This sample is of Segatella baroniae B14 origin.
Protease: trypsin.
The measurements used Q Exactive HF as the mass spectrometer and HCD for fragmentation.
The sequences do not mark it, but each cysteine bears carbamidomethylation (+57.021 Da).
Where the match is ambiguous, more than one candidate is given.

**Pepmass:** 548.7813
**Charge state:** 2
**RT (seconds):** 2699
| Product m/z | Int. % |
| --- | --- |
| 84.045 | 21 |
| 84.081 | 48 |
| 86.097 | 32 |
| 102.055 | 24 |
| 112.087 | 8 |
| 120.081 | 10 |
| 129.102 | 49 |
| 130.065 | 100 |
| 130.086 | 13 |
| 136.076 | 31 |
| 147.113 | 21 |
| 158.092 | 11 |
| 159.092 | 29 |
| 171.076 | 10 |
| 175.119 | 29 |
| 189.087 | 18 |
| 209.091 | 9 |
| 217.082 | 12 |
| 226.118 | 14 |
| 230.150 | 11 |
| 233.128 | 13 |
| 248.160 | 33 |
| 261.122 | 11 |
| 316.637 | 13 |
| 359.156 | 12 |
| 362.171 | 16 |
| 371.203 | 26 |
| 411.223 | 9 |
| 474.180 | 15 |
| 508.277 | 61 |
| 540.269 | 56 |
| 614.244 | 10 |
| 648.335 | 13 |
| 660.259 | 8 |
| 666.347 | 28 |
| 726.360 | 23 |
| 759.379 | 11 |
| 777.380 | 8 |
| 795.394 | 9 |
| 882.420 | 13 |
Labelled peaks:
175.119	y1 +R
726.360	y6
371.203	b3 +RVD
759.379	b7
158.092	y1-NH3
540.269	parent-NH3 2+
86.097	immonium L/I
112.087	immonium R-NH3
136.076	immonium Y
Top hit: RVDLGMSYR (prob. 90%)
Modifications: none | Elemental formula: C46H77N15O14S | Calculated mass: 1095.5495 Da | Matched intensity: 25% | Backbone bonds with an ion: 3 of 8 | Protein match: TonB-dependent receptor domain protein (PBR_1931, D8DWA3) | Position in protein: 725-733 | Measured neutral mass: 1095.548 Da | Residues the ladder does not order: R1-D3, L4-S7